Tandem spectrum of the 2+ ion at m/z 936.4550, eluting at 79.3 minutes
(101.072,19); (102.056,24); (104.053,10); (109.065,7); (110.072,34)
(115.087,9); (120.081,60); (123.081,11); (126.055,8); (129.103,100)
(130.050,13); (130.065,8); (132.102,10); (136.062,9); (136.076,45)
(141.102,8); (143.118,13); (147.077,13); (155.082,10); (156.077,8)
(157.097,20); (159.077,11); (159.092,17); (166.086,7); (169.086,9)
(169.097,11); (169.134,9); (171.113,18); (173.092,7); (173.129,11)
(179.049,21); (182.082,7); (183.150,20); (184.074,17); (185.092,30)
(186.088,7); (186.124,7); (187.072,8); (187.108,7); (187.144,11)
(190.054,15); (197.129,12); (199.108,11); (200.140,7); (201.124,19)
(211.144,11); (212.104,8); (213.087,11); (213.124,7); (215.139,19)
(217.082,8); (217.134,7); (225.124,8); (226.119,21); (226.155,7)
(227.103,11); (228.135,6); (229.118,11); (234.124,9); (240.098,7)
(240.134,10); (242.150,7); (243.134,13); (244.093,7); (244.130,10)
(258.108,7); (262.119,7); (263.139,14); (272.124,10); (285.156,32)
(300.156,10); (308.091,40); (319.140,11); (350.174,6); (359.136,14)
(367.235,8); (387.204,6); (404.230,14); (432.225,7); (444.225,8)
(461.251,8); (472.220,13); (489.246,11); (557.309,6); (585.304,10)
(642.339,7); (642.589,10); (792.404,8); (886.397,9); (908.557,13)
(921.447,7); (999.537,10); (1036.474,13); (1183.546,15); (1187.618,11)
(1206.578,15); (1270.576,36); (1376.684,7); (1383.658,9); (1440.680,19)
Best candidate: IGNFGLSFDESRAQM[Oxidation]AL 99%
Chemical formula: C81H126N22O27S | Precursor error: +3.8 ppm | Cleavages seen: 11 of 16 | Protein match: Alpha-N-acetylgalactosaminidase (Naga, Q9QWR8) | Position in protein: 256-272 | Taxon: Mus musculus | Precursor neutral mass: 1870.895 Da
Ion assignments: [(132.102, "y(1)+"), (350.174, "y(3)+"), (792.404, "y(7)+"), (921.447, "y(8)+"), (1036.474, "y(9)+"), (1183.546, "y(10)+"), (1270.576, "y(11)+"), (1383.658, "y(12)+"), (1440.680, "y(13)+"), (171.113, "b(2)+"), (285.156, "b(3)+"), (432.225, "b(4)+"), (489.246, "b(5)+"), (1206.578, "y(11)-CH4SO+"), (1376.684, "y(13)-CH4SO+"), (472.220, "b(5)-NH3+"), (585.304, "b(6)-NH3+"), (143.118, "a(2)+"), (404.230, "a(4)+"), (461.251, "a(5)+"), (319.140, "int GNF"), (101.072, "immonium Q"), (102.056, "immonium E"), (104.053, "immonium M"), (120.081, "immonium F")]

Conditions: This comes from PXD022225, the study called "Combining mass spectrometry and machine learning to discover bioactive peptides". The sample was obtained from Mus musculus. Digestion protocol: none (no protease). Fragment ions were generated by HCD.